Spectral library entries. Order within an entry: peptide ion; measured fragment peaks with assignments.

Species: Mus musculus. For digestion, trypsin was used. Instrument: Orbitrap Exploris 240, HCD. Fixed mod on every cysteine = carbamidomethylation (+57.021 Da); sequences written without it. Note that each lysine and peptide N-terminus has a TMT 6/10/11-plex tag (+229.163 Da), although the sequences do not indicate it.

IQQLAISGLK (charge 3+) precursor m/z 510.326
143.116: 2 / 145.059: 2 (int SG) / 157.131: 4 (int LA-CO) / 173.126: 2 (int IS-CO) / 185.126: 2 (int LA) / 201.120: 3 (int IS) / 222.159: 3 / 230.166: 14 (tag ion) /
236.156: 8 / 240.094: 3 / 244.670: 7 / 286.188: 3 / 300.185: 11 / 315.254: 4 (a1+) / 343.249: 14 (b1+) / 356.726: 4 /
360.275: 3 / 376.270: 36 (y1+) / 471.306: 37 (b2+) / 488.331: 14 / 489.353: 15 (y2+) / 546.373: 36 (y3+) / 571.368: 13 (a3+) / 598.358: 3 /
599.362: 100 (b3+) / 615.392: 3 (y4-H2O+) / 632.402: 2 / 633.403: 66 (y4+) / 643.387: 2 / 684.449: 9 (a4+) / 695.417: 1 (b4-NH3+) / 711.440: 2 /
712.443: 46 (b4+) / 746.485: 18 (y5+) / 755.485: 5 (a5+) / 766.452: 2 (b5-NH3+) / 782.477: 2 / 783.479: 48 (b5+) / 817.521: 6 (y6+) / 896.562: 2 (b6+)
Confidence: 99%

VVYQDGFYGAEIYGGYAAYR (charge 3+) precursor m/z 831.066
120.079: 69 (imm F) / 136.074: 100 (imm Y) / 175.116: 18 (y1+) / 201.084: 6 (int AE) / 221.089: 15 (int YG) / 228.104: 6 / 230.166: 15 (tag ion) / 258.104: 5 (int GAE) /
278.109: 8 (int YGG) / 292.125: 13 (int YQ) / 321.150: 10 (y2-NH3+) / 329.233: 18 (b1+) / 338.177: 6 (y2+) / 349.145: 6 (int GGYA) / 360.212: 7 / 376.270: 6 /
392.186: 8 (y3-NH3+) / 409.212: 6 (y3+) / 417.725: 8 / 428.300: 35 (b2+) / 446.236: 10 / 480.250: 6 (y4+) / 591.361: 34 (b3+) / 700.328: 11 (y6+) /
719.415: 18 (b4+) / 757.349: 48 (y7+) / 834.441: 33 (b5+) / 891.462: 76 (b6+) / 920.410: 60 (y8+) / 1010.533: 28 (a7+) / 1033.491: 24 (y9+) / 1038.527: 57 (b7+) /
1162.530: 10 (y10+) / 1163.535: 11 (y10+ isotope) / 1201.592: 7 (b8+) / 1258.610: 5 (b9+) / 1259.614: 6 (b9+ isotope) / 1290.587: 14 (y12+) / 1453.653: 5 (y13+) / 1458.690: 6 (b11+)
Confidence: 99%

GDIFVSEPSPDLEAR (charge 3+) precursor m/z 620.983
110.070: 16 / 120.079: 61 (imm F) / 136.074: 8 / 157.095: 18 (int PS-CO) / 175.116: 15 (y1+) / 185.089: 10 (int PS) / 213.083: 11 (int PD) / 228.104: 11 /
230.166: 21 (tag ion) / 243.130: 5 (int LE) / 246.152: 16 (y2+) / 248.177: 13 / 350.679: 13 (y6++) / 375.192: 6 (y3+) / 376.270: 18 / 402.212: 48 (b2+) /
455.207: 6 (int PDLE) / 487.300: 11 (a3+) / 488.274: 34 (y4+) / 489.353: 6 / 515.294: 75 (b3+) / 548.316: 5 / 603.298: 18 (y5+) / 634.366: 21 (a4+) /
662.360: 100 (b4+) / 686.357: 6 / 700.349: 48 (y6+) / 706.329: 6 / 733.432: 6 (a5+) / 757.390: 13 / 761.427: 20 (b5+) / 787.381: 14 (y7+) /
830.447: 23 (b6-H2O+) / 848.457: 15 (b6+) / 866.423: 6 (y8-H2O+) / 870.473: 5 / 884.431: 66 (y8+) / 949.502: 5 (a7+) / 977.500: 6 (b7+) / 1100.504: 9 (y10+)
Confidence: 99%